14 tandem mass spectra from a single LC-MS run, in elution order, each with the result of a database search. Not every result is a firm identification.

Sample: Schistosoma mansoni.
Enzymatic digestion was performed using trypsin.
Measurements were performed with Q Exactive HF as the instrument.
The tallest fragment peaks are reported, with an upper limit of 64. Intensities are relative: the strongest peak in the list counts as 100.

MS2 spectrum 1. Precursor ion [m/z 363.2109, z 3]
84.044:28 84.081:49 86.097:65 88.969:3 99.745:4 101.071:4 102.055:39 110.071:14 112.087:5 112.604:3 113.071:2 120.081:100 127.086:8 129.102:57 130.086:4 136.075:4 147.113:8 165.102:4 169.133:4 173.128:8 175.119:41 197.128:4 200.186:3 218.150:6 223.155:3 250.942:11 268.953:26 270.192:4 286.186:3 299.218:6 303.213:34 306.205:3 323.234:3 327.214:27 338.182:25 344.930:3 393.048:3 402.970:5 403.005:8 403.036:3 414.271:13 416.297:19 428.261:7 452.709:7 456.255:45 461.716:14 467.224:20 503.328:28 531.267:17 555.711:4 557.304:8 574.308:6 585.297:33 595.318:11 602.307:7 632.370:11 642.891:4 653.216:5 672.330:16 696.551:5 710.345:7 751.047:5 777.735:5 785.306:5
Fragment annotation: 84.044 -> imm E-H2O | 84.081 -> imm K-NH3 | 86.097 -> imm L/I | 102.055 -> imm E | 112.087 -> imm R-NH3 | 175.119 -> y1 | 286.186 -> y2-NH3 | 299.218 -> a2 | 303.213 -> y2 | 327.214 -> b2 | 416.297 -> y3 | 428.261 -> a3 | 456.255 -> b3 | 503.328 -> y4 | 557.304 -> a4 | 585.297 -> b4 | 632.370 -> y5 | 672.330 -> b5
Candidate: [Carbamidomethyl]-RLEESLKR
ID confidence: favoured, 70%
Also possible: anything else - outside chance, 30%

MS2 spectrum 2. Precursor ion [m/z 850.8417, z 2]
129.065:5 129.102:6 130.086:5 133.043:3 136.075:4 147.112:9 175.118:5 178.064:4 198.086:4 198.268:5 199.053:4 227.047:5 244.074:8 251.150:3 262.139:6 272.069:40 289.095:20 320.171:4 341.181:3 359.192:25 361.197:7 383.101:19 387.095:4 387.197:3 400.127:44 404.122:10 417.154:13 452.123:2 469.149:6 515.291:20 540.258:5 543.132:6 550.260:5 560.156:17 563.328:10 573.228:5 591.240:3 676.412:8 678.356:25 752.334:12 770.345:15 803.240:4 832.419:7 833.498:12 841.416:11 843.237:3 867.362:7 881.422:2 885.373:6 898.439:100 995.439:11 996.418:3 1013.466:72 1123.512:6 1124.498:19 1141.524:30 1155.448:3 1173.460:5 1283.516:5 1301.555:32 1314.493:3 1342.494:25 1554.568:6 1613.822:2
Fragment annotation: 129.102 -> y1-H2O | 130.086 -> y1-NH3 | 133.043 -> a1 | 136.075 -> imm Y | 147.112 -> y1 | 262.139 -> y2 | 272.069 -> b2-NH3 | 289.095 -> b2 | 320.171 -> internal YR | 341.181 -> y3-H2O | 359.192 -> y3 | 383.101 -> b3-NH3 | 400.127 -> b3 | 404.122 -> internal C[Carbamidomethyl]QD | 515.291 -> y4 | 540.258 -> internal GYYR | 543.132 -> b4-NH3 | 560.156 -> b4 | 678.356 -> y5 | 803.240 -> b6 | 841.416 -> y6 | 843.237 -> b7-NH3 | 898.439 -> y7 | 1013.466 -> y8 | 1123.512 -> y9-H2O | 1124.498 -> y9-NH3 | 1141.524 -> y9 | 1301.555 -> y10 | 1314.493 -> a10 | 1342.494 -> b10 | 1554.568 -> b12
Candidate: C[Carbamidomethyl]QQ[Ammonia-loss]C[Carbamidomethyl]QDGYYRPDK
ID confidence: favoured, 65%
Also possible: C[Carbamidomethyl]Q[Ammonia-loss]QC[Carbamidomethyl]QDGYYRPDK - outside chance, 5%; anything else - outside chance, 30%
The peaks do not settle the modification site.

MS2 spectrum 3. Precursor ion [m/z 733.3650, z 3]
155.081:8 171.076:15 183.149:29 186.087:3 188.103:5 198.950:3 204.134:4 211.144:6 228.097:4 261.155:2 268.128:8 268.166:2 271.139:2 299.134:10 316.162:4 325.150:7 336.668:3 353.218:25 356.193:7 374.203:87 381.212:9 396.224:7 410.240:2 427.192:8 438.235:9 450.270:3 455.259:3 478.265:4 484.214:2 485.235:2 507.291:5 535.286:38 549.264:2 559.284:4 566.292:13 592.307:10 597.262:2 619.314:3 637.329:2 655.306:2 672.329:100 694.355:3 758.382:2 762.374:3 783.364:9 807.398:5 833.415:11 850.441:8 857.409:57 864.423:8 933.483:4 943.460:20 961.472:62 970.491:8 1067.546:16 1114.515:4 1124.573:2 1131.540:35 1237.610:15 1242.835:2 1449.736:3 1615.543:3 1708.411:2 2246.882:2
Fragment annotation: 155.081 -> b2 | 171.076 -> internal P[Oxidation]G | 183.149 -> internal PI-CO | 186.087 -> internal GQ | 204.134 -> y2 | 211.144 -> internal PI | 228.097 -> internal P[Oxidation]GG | 261.155 -> y3 | 268.128 -> b3 | 268.166 -> internal GPI | 299.134 -> internal GQP[Oxidation] | 325.150 -> b4 | 336.668 -> y7^2 | 356.193 -> y4-H2O | 374.203 -> y4 | 381.212 -> internal P[Oxidation]GPI | 396.224 -> internal PIGQ | 427.192 -> internal QP[Oxidation]GQ | 438.235 -> internal P[Oxidation]GPIG | 478.265 -> internal PP[Oxidation]GPI | 485.235 -> y5-NH3 | 507.291 -> a6 | 535.286 -> b6 | 559.284 -> y6 | 566.292 -> internal P[Oxidation]GPIGQ | 592.307 -> b7 | 619.314 -> y13^2 | 655.306 -> y7-NH3 | 672.329 -> y7 | 758.382 -> b9-H2O | 783.364 -> y8-NH3 | 833.415 -> b10 | 857.409 -> y9 | 933.483 -> a11 | 943.460 -> b11-H2O | 961.472 -> b11 | 970.491 -> y10 | 1067.546 -> y11 | 1114.515 -> b13-NH3 | 1124.573 -> y12 | 1131.540 -> b13 | 1237.610 -> y13
Candidate: GPP[Oxidation]GPIGPSGQP[Oxidation]GPIGQP[Oxidation]GQP[Oxidation]GGK
ID confidence: favoured, 65%
Also possible: GP[Oxidation]PGPIGPSGQP[Oxidation]GPIGQP[Oxidation]GQP[Oxidation]GGK - outside chance, 10%; anything else - outside chance, 25%
The peaks do not settle the modification site.

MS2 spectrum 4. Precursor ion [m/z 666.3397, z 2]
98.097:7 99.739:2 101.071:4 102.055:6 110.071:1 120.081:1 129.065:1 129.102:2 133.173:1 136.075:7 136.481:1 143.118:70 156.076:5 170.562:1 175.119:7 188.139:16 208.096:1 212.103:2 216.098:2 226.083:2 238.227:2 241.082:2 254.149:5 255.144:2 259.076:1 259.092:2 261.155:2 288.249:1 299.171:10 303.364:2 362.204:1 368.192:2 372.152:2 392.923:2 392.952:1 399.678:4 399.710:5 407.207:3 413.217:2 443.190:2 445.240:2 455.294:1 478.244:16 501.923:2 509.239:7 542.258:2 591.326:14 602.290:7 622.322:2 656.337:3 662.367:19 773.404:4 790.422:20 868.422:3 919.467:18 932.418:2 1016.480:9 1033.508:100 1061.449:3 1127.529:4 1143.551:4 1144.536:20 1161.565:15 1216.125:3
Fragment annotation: 101.071 -> imm Q | 102.055 -> imm E | 143.118 -> a1 | 175.119 -> y1 | 299.171 -> b2 | 372.152 -> internal QNE | 407.207 -> y3 | 413.217 -> b3 | 443.190 -> internal NEQA | 478.244 -> y4 | 542.258 -> b4 | 591.326 -> y5 | 662.367 -> y6 | 773.404 -> y7-NH3 | 790.422 -> y7 | 919.467 -> y8 | 1016.480 -> y9-NH3 | 1033.508 -> y9 | 1143.551 -> y10-H2O | 1144.536 -> y10-NH3 | 1161.565 -> y10
Candidate: [Carbamidomethyl]-LQNEQAIATMR
ID confidence: probable, 85%
Also possible: anything else - outside chance, 15%
Calculated monoisotopic mass: 1330.6663 Da
Mass error: -1.1 ppm
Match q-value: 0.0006
Residues the ladder does not order: T9-M10

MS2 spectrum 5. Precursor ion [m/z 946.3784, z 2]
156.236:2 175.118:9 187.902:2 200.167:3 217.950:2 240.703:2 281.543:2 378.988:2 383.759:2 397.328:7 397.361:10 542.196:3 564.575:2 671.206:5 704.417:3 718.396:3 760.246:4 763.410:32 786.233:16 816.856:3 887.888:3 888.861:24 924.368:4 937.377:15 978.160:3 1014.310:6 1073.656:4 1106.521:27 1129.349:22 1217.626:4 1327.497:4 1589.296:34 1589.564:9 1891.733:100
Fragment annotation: 175.118 -> y1 | 671.206 -> b6 | 763.410 -> y6 | 786.233 -> b7 | 937.377 -> p-H2O^2 | 1014.310 -> b9 | 1106.521 -> y9 | 1129.349 -> b10 | 1891.733 -> p
Candidate: DGQC[Carbamidomethyl]STDNNDIITC[Carbamidomethyl]TR plus a sodium ion in place of a proton (+21.982 Da), site not determined
ID confidence: uncertain, 40%
Also possible: anything else - uncertain, 60%

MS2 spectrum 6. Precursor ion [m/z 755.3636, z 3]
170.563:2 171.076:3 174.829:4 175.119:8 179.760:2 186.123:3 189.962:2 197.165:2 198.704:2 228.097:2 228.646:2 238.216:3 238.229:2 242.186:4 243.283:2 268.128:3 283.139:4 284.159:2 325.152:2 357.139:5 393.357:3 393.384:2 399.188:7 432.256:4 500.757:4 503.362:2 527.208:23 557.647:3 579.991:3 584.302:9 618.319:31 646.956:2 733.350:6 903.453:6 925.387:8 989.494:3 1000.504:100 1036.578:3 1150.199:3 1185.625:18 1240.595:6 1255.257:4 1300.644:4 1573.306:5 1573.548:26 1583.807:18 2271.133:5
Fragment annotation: 171.076 -> internal P[Oxidation]G | 175.119 -> y1 | 186.123 -> internal GK | 268.128 -> b3 | 284.159 -> internal P[Oxidation]GI | 325.152 -> b4 | 357.139 -> internal PSGD | 399.188 -> internal DP[Oxidation]GI | 432.256 -> y4 | 500.757 -> y10^2 | 527.208 -> internal P[Oxidation]GPSGD | 584.302 -> y12-H2O^2 | 618.319 -> y6 | 733.350 -> y7 | 903.453 -> y9 | 1000.504 -> y10 | 1185.625 -> y12 | 1300.644 -> y13 | 1583.807 -> y16
Candidate: GPP[Oxidation]GPSGDP[Oxidation]GIDGKPGLDGESGLR
ID confidence: uncertain, 45%
Also possible: GP[Oxidation]PGPSGDP[Oxidation]GIDGKPGLDGESGLR - outside chance, 30%; anything else - outside chance, 25%
The peaks do not settle the modification site.

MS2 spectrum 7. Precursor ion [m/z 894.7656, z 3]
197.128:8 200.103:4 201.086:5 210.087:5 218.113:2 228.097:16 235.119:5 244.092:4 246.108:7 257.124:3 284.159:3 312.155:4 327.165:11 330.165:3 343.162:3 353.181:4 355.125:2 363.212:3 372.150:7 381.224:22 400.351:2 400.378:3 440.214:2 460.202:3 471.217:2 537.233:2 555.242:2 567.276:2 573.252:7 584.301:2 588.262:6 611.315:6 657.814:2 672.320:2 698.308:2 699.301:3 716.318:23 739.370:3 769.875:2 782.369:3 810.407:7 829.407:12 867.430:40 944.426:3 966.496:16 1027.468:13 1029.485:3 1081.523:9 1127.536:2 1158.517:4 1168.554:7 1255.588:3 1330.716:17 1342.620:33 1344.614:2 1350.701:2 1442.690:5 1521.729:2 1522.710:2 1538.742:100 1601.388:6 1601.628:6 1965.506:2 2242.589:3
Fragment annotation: 197.128 -> internal VP | 200.103 -> internal AQ | 218.113 -> a2 | 228.097 -> b2-H2O | 235.119 -> internal PH | 244.092 -> internal DQ | 246.108 -> b2 | 257.124 -> internal QQ | 284.159 -> internal PVS | 312.155 -> internal IDT-H2O | 327.165 -> b3-H2O | 330.165 -> internal IDT | 343.162 -> internal VDQ | 363.212 -> y3-H2O | 372.150 -> internal DQQ | 381.224 -> y3 | 460.202 -> b4 | 471.217 -> internal VDQQ | 573.252 -> internal PVSSSD | 588.262 -> b5 | 611.315 -> y5 | 698.308 -> b6-H2O | 716.318 -> b6 | 739.370 -> y6 | 769.875 -> y15^2 | 810.407 -> y7 | 829.407 -> b7 | 867.430 -> y8 | 944.426 -> b8 | 966.496 -> y9 | 1027.468 -> b9-H2O | 1081.523 -> y10 | 1168.554 -> y11 | 1255.588 -> y12 | 1342.620 -> y13 | 1521.729 -> y15-NH3 | 1538.742 -> y15
Candidate: [Carbamidomethyl]-STVDQQIDTVPVSSSDVGAQTEPHK
ID confidence: favoured, 75%
Also possible: anything else - outside chance, 25%

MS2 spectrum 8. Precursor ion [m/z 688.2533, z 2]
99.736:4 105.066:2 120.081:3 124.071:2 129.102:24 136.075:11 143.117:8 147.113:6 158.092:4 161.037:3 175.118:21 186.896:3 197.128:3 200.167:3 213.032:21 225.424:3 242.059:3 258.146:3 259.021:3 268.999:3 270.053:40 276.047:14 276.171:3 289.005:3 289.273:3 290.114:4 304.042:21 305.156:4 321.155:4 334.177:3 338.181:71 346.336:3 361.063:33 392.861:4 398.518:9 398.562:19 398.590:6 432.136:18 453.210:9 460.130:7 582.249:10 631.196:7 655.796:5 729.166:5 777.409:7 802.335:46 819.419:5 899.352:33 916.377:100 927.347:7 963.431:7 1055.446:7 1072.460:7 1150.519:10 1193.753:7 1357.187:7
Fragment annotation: no assignments
Candidate: none found

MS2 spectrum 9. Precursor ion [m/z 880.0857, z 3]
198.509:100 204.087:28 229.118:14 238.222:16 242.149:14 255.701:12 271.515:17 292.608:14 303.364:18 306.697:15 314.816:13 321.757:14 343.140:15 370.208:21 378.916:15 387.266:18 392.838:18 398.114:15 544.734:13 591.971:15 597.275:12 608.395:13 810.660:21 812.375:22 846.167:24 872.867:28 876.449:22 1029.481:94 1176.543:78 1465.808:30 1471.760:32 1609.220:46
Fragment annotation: 242.149 -> b2 | 370.208 -> b3 | 1029.481 -> y9 | 1176.543 -> y10
Candidate: IQQLQDQGTYASQFSSSTEYSIR at M+1
ID confidence: uncertain, 60%
Also possible: anything else - uncertain, 40%

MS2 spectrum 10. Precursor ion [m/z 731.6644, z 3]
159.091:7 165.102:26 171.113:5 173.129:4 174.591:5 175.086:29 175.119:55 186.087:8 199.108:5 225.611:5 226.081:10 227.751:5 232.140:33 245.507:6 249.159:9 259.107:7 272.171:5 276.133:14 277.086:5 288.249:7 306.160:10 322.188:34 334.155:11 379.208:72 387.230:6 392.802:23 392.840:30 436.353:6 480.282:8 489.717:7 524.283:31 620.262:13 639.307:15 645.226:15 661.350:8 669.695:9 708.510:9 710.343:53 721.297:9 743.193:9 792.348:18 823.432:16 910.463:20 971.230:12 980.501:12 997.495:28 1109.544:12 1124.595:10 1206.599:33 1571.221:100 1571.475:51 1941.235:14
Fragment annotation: 159.091 -> imm W | 175.119 -> y1 | 306.160 -> a2 | 334.155 -> b2 | 524.283 -> y4 | 639.307 -> y5 | 710.343 -> y6 | 823.432 -> y7 | 910.463 -> y8 | 997.495 -> y9
Candidate: FWTSNSTENQSSLADYVSR at M+1
ID confidence: uncertain, 50%
Also possible: FWTSNSTEN[Deamidated]QSSLADYVSR - outside chance, 20%; FWTSN[Deamidated]STENQSSLADYVSR - outside chance, 15%; anything else - outside chance, 15%
The extra dalton could be deamidation or an isotope peak.

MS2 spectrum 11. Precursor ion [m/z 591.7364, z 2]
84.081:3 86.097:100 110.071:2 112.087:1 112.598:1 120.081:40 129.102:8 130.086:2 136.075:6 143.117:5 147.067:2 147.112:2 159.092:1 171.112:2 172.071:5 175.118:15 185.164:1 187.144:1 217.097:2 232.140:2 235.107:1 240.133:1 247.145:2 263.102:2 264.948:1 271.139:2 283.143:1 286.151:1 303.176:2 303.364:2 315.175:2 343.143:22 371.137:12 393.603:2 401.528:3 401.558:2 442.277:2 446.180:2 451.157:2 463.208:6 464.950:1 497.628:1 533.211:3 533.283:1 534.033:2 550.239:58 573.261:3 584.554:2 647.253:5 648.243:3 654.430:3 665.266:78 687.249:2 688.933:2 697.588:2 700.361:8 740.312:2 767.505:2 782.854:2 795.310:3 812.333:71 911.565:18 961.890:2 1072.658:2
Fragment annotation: no assignments
Candidate: no peptide assigned

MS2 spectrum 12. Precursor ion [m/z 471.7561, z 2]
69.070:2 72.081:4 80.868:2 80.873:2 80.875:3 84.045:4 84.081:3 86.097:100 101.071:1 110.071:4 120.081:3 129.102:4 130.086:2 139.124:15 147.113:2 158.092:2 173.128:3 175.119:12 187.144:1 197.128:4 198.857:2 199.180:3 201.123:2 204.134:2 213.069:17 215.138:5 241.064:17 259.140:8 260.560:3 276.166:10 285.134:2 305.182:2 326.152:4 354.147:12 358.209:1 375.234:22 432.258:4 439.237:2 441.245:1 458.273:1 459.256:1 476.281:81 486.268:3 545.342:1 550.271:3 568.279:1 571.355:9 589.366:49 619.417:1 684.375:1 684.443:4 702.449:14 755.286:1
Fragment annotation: 72.081 -> imm V | 86.097 -> imm L/I | 158.092 -> y1-NH3 | 173.128 -> internal TV-CO | 175.119 -> y1 | 187.144 -> internal LT-CO | 197.128 -> internal LT-H2O | 201.123 -> internal TV | 213.069 -> a2 | 215.138 -> internal LT | 241.064 -> b2 | 259.140 -> y2-NH3 | 276.166 -> y2 | 326.152 -> a3 | 354.147 -> b3 | 358.209 -> y3-NH3 | 375.234 -> y3 | 458.273 -> y4-H2O | 459.256 -> y4-NH3 | 476.281 -> y4 | 550.271 -> b5-H2O | 568.279 -> b5 | 571.355 -> y5-H2O | 589.366 -> y5 | 684.443 -> y6-H2O | 702.449 -> y6
Candidate: C[Pyro-carbamidomethyl]PILTVTR
ID confidence: favoured, 75%
Also possible: anything else - outside chance, 25%

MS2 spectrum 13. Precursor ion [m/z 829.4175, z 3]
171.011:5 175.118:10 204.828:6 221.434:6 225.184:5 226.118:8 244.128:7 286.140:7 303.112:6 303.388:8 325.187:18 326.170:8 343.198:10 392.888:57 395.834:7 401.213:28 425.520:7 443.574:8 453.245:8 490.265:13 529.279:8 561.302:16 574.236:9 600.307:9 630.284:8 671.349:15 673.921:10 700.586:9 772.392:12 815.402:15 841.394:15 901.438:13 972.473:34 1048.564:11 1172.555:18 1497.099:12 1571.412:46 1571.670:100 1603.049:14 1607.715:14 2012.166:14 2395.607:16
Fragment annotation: 175.118 -> y1 | 226.118 -> b2-H2O | 244.128 -> b2 | 325.187 -> b3-H2O | 326.170 -> internal PVE | 343.198 -> b3 | 401.213 -> y3 | 490.265 -> b4 | 529.279 -> y4 | 561.302 -> b5 | 600.307 -> y5 | 671.349 -> y6 | 772.392 -> y7 | 901.438 -> y8 | 972.473 -> y9
Candidate: [Carbamidomethyl]-VSVFAPVELDSEALAETAAQPER
ID confidence: favoured, 70%
Also possible: anything else - outside chance, 30%

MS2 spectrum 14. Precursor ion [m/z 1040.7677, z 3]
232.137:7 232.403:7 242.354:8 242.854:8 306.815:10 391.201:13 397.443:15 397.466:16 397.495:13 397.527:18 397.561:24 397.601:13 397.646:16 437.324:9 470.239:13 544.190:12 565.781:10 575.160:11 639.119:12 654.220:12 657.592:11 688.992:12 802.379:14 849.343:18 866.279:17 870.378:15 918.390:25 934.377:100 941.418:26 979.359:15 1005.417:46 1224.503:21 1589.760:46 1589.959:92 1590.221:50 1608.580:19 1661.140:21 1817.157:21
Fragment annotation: 391.201 -> y3 | 544.190 -> internal PDDSE | 575.160 -> b5 | 866.279 -> b7 | 870.378 -> y17^2 | 934.377 -> y8 | 941.418 -> y9-CH4SO | 979.359 -> b8 | 1005.417 -> y9
Candidate: NN[Deamidated]DDDQYIWESSAGGTFTIAPDDSEM[Oxidation]PK
ID confidence: uncertain, 45%
Also possible: N[Deamidated]NDDDQYIWESSAGGTFTIAPDDSEM[Oxidation]PK - outside chance, 30%; N[Deamidated]NDDDQYIWESSAGGTFTIAPDDSEMP[Oxidation]K - outside chance, 10%; anything else - outside chance, 15%
The peaks do not settle the modification site.